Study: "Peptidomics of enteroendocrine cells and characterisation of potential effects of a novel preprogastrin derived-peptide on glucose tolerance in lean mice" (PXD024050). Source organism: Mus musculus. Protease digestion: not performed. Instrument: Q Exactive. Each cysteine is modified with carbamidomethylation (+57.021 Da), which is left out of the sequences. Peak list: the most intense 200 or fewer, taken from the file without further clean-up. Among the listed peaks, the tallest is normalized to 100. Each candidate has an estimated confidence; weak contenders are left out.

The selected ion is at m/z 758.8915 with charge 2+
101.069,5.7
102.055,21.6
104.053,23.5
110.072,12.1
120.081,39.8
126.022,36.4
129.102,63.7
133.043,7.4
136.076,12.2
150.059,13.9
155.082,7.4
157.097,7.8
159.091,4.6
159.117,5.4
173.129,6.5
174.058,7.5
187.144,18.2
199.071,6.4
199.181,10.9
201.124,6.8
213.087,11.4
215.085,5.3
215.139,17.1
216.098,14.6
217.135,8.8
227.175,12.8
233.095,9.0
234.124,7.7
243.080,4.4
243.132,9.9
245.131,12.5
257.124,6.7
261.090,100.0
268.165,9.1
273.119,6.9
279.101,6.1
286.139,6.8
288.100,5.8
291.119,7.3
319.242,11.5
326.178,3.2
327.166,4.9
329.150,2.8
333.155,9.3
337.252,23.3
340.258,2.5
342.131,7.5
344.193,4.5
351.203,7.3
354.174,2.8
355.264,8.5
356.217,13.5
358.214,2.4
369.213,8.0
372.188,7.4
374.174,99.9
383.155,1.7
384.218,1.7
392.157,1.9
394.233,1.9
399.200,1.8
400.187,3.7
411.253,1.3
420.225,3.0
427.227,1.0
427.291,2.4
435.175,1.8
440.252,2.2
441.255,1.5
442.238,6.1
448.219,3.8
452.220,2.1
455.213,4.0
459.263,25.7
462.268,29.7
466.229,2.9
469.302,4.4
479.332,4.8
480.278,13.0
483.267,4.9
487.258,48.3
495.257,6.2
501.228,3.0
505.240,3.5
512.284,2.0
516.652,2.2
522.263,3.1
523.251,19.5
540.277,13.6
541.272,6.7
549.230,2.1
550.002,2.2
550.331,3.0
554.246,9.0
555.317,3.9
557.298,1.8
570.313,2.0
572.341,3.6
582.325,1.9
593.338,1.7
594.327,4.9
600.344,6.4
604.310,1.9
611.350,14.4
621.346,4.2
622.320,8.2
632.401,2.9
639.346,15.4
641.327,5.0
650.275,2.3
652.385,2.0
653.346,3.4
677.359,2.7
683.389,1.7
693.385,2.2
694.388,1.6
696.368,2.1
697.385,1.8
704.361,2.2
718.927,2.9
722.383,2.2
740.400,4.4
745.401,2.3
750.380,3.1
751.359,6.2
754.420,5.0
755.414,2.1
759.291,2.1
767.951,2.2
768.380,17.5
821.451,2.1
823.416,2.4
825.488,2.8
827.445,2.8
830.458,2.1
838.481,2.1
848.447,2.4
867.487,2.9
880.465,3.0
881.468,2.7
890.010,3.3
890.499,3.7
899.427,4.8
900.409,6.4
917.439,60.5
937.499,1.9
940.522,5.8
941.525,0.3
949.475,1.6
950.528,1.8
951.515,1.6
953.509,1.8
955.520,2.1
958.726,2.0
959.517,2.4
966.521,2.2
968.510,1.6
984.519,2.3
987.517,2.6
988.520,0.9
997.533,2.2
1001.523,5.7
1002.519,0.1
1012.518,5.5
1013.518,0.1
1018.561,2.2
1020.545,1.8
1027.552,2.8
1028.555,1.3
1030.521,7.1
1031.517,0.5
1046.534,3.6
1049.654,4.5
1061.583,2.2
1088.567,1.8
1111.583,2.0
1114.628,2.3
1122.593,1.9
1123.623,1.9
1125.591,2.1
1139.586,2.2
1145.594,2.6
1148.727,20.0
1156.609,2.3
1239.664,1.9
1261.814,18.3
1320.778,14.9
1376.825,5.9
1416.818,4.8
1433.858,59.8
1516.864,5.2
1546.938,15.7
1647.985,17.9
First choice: MELIIPGITNGVEM
Confidence: 0.99
Modifications: none | Molecular formula: C66H113N15O21S2 | Calculated mass: 1515.7677 Da | Intensity explained: 35% | From protein: Sulfotransferase 1 family member D1 (Sult1d1, Q3UZZ6) | Position in protein: 82-95 | Organism: Mus musculus | Order not shown by the fragments: M1-E2, P6-G7, N10-V12
Peak annotations: 102.06 -> E immonium; 104.05 -> M immonium; 150.06 -> y1; 233.10 -> a2; 243.08 -> b2-H2O; 261.09 -> b2; 268.17 -> int(IPG); 273.12 -> int(TNG); 279.10 -> y2; 286.14 -> int(GVE); 340.26 -> int(LII); 356.22 -> int(ELI); 369.21 -> int(PGIT); 372.19 -> int(TNGV); 374.17 -> b3; 459.26 -> a4; 469.30 -> int(ELII); 487.26 -> b4; 540.28 -> int(PGITNG); 549.23 -> y5; 582.33 -> b5-H2O; 600.34 -> b5; 650.28 -> y6; 750.38 -> prec-NH3 2+; 754.42 -> b7; 899.43 -> y9-H2O; 900.41 -> y9-NH3; 917.44 -> y9; 950.53 -> b9-H2O; 1012.52 -> y10-H2O; 1013.52 -> y10-H2O 13C; 1030.52 -> y10; 1031.52 -> y10 13C; 1122.59 -> b11-NH3; 1125.59 -> y11-H2O; 1239.66 -> y12-NH3